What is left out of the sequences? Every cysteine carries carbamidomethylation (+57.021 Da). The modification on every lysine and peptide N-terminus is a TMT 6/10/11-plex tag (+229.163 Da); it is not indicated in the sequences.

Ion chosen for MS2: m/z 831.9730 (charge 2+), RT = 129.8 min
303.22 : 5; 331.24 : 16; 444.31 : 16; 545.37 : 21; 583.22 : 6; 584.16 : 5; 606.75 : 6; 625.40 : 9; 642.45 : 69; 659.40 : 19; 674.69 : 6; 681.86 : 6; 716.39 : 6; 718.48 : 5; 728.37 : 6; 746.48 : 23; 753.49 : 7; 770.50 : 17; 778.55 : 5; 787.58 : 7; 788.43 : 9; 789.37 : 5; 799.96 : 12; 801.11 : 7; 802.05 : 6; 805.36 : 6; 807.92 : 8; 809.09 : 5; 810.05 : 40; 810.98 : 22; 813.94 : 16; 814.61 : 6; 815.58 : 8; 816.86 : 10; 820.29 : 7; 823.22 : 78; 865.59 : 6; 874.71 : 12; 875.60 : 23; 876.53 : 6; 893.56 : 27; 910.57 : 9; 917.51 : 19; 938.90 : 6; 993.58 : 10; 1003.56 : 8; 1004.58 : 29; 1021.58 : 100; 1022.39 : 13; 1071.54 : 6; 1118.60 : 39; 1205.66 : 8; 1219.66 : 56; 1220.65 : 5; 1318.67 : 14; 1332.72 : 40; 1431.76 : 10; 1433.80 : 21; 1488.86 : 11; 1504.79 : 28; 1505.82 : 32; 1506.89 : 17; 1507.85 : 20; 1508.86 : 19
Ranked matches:
* TLTNSFQPSLLGR 99%
PTMs: only the fixed ones; Elemental formula: C71[13C]4H124N19[15N]O22; Calculated monoisotopic mass: 1661.9304 Da; Precursor error: +0.7 ppm; Share of listed intensity explained: 65%; From protein: Double-stranded RNA-specific adenosine deaminase (ADAR, P55265); Residues: 854-866; Taxon: Homo sapiens; Neutral mass: 1661.931 Da; Residues the ladder does not order: P8-S9
Explained peaks:
303.22 : 5 "a(1)"; 331.24 : 16 "b(1)"; 444.31 : 16 "b(2)"; 545.37 : 21 "y(5) or b(3)"; 583.22 : 6 "unassigned"; 584.16 : 5 "unassigned"; 606.75 : 6 "unassigned"; 625.40 : 9 "y(6)-NH3"; 642.45 : 69 "y(6)"; 659.40 : 19 "b(4)"; 674.69 : 6 "unassigned"; 681.86 : 6 "unassigned"; 716.39 : 6 "unassigned"; 718.48 : 5 "a(5)"; 728.37 : 6 "b(5)-H2O"; 746.48 : 23 "b(5)"; 753.49 : 7 "y(7)-NH3"; 770.50 : 17 "y(7)"; 778.55 : 5 "unassigned"; 787.58 : 7 "unassigned"; 788.43 : 9 "unassigned"; 789.37 : 5 "unassigned"; 799.96 : 12 "unassigned"; 801.11 : 7 "unassigned"; 802.05 : 6 "unassigned"; 805.36 : 6 "unassigned"; 807.92 : 8 "unassigned"; 809.09 : 5 "unassigned"; 810.05 : 40 "unassigned"; 810.98 : 22 "unassigned"; 813.94 : 16 "unassigned"; 814.61 : 6 "unassigned"; 815.58 : 8 "unassigned"; 816.86 : 10 "unassigned"; 820.29 : 7 "unassigned"; 823.22 : 78 "precursor-H2O++"; 865.59 : 6 "a(6)"; 874.71 : 12 "unassigned"; 875.60 : 23 "b(6)-H2O"; 876.53 : 6 "unassigned"; 893.56 : 27 "b(6)"; 910.57 : 9 "unassigned"; 917.51 : 19 "y(8)"; 938.90 : 6 "unassigned"; 993.58 : 10 "a(7)"; 1003.56 : 8 "b(7)-H2O"; 1004.58 : 29 "y(9)"; 1021.58 : 100 "b(7)"; 1022.39 : 13 "b(7) isotope"; 1071.54 : 6 "unassigned"; 1118.60 : 39 "y(10)"; 1205.66 : 8 "b(9)"; 1219.66 : 56 "y(11)"; 1220.65 : 5 "y(11) isotope"; 1318.67 : 14 "b(10)"; 1332.72 : 40 "y(12)"; 1431.76 : 10 "b(11)"; 1433.80 : 21 "unassigned"; 1488.86 : 11 "b(12)"; 1504.79 : 28 "unassigned"; 1505.82 : 32 "unassigned"; 1506.89 : 17 "unassigned"; 1507.85 : 20 "unassigned"; 1508.86 : 19 "unassigned"

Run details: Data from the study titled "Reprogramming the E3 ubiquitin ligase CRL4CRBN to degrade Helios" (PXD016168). This sample is of Homo sapiens origin. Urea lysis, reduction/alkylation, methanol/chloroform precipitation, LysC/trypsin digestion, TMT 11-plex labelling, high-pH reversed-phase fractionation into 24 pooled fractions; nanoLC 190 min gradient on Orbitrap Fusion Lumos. Proteins were subjected to digestion with trypsin. Spectra were acquired by CID fragmentation; the instrument was Orbitrap Fusion Lumos. Fragment masses are of low resolution, good to about 0.5 m/z.